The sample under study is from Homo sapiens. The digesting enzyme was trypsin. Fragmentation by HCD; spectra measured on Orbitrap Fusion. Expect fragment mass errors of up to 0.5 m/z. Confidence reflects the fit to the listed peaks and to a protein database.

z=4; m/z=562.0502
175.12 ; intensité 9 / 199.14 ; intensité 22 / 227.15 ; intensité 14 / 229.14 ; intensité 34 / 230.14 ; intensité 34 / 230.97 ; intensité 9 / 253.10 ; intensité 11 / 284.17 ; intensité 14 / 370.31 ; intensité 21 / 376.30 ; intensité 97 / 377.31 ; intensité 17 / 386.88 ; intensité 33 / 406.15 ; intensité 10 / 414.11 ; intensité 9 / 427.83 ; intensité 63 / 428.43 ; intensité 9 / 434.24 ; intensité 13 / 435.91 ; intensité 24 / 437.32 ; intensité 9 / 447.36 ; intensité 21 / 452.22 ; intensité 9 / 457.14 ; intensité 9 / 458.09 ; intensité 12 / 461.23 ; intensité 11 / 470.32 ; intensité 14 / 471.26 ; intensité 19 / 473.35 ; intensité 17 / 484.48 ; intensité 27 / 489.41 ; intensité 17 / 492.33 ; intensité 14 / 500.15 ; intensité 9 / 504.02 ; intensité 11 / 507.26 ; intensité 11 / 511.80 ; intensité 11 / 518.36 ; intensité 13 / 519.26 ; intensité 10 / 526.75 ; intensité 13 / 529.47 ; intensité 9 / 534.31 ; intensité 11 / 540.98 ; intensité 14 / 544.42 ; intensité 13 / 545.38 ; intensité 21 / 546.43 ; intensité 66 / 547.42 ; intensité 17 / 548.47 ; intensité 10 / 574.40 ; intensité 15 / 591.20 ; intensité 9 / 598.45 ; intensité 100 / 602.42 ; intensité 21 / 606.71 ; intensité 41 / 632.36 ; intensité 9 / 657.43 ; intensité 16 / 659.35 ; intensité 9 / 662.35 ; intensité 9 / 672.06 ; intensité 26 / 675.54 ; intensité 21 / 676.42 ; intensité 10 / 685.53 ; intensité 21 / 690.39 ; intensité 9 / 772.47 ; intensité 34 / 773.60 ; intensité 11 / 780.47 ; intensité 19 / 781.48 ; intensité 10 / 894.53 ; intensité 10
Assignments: 376.30 y1 +K[TMT6plex] | 489.41 y2 +I | 546.43 y3 +G | 675.54 y4 +E | 772.47 y5 +P | 386.88 y5^2+ | 471.26 b3 +[TMT6plex]-AAV | 602.42 b4 +M | 370.31 b5^2+ +H | 427.83 b6^2+ +D | 484.48 b7^2+ +I | 540.98 b8^2+ +L | 598.45 b9^2+ +D | 672.06 b10^2+ +M[Oxidation] | 657.43 y4-H2O | 574.40 a4 or y8-H2O^2+ | 377.31 y1 13C | 547.42 y3 13C | 676.42 y4 13C | 773.60 y5 13C
Proposed peptide: [TMT6plex]-AAVMHDILDM[Oxidation]MPEGIK[TMT6plex]
Estimated probability: 0.90
Other candidates: [TMT6plex]-AAVMHDILDMM[Oxidation]PEGIK[TMT6plex] (confidence 0.05)
These differ only in where the modification sits.
PTMs: a TMT 6/10/11-plex tag on the N-terminus, oxidation on M10 and a TMT 6/10/11-plex tag on K16; Chemical formula: C92[13C]8H167N21[15N]2O28S3; Theoretical neutral mass: 2244.1722 Da; Bond coverage: 13 of 15; Protein: Pre-mRNA-processing-splicing factor 8 (PRPF8, Q6P2Q9); Measured neutral mass: 2244.172 Da